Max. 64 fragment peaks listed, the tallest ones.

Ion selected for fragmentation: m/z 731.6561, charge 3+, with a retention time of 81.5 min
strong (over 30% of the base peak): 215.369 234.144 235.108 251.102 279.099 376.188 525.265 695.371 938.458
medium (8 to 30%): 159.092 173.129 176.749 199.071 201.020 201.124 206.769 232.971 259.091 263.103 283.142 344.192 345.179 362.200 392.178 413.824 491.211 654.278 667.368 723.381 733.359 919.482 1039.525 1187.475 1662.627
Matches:
#1 DYLDFLDDEEDQGIYQSK: very likely
Modified residues: none | Formula: C96H137N21O38 | Mass error: +1.4 ppm | Matched intensity: 61% | Bonds covered: 8 of 17 | Protein: DNA replication licensing factor MCM3 (MCM3, P25205) | Measured neutral mass: 2191.946 Da | Order not shown by the fragments: D1-Y2, D4-F5, L6-E10, D11-Q12, G13-I14, S17-K18
Explained peaks: 251.102 -> a2; 525.265 -> y4; 695.371 -> y6; 279.099 -> b2; 234.144 -> y2; 376.188 -> internal-LDF; 235.108 -> internal-DF-CO; 938.458 -> y8; 392.178 -> b3; 345.179 -> y3-NH3; 344.192 -> y3-H2O; 654.278 -> b5; 263.103 -> internal-DF; 362.200 -> y3; 491.211 -> internal-DFLD; 259.091 -> internal-EE

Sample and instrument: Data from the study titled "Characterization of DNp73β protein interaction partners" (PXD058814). Sample species: Homo sapiens. Co-IP eluted from Sepharose beads in SDS/DTT; reduction, alkylation, SP3 bead clean-up and overnight trypsin digestion; peptides separated on Ultimate 3000 nanoLC and analysed by data-dependent acquisition on Q Exactive instruments. Experimental condition: strain: Saos-2; material: cells; extract: co-immunoprecipitate. Protein digestion was performed with trypsin. Measured on Q Exactive HF (HCD).